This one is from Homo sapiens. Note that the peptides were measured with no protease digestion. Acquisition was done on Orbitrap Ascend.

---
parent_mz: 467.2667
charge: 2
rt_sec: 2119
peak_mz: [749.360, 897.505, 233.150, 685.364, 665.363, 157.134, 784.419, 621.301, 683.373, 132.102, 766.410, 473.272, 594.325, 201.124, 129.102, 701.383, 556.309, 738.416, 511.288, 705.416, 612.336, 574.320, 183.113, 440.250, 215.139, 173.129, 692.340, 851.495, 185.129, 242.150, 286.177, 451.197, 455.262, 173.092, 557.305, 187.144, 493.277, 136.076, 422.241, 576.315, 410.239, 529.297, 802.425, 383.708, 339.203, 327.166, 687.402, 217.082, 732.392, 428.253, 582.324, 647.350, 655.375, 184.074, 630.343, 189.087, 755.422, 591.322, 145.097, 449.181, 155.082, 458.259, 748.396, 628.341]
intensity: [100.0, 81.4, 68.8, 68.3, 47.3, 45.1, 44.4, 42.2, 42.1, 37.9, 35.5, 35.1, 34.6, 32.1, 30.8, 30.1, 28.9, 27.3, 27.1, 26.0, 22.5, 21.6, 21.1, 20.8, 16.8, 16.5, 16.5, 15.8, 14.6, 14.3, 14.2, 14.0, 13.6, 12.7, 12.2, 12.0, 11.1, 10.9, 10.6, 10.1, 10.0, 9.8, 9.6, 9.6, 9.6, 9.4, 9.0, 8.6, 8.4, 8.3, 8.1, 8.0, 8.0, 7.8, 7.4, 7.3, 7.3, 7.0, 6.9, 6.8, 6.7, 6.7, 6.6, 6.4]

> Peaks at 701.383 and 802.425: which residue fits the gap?
Observed difference: 101.042. Matching residue: threonine (T). Residue mass: 101.048.

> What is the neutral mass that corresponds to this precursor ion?
M = (m/z − 1.00728) × 2 = 932.519 Da.

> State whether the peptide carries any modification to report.
No.

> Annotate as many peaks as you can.
132.102 (y1) | 233.150 (y2) | 705.416 (y7) | 458.259 (b4) | 529.297 (b5) | 630.343 (b6) | 701.383 (b7) | 802.425 (b8) | 215.139 (y2-H2O) | 286.177 (y3-H2O) | 687.402 (y7-H2O) | 339.203 (b3-H2O) | 440.250 (b4-H2O) | 511.288 (b5-H2O) | 612.336 (b6-H2O) | 683.373 (b7-H2O) | 784.419 (b8-H2O) | 201.124 (a2)

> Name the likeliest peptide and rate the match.
EVKTATATL [99%]

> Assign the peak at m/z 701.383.
That peak, m/z 701.383, is b7: the first 7 residues (EVKTATA), charge 1+.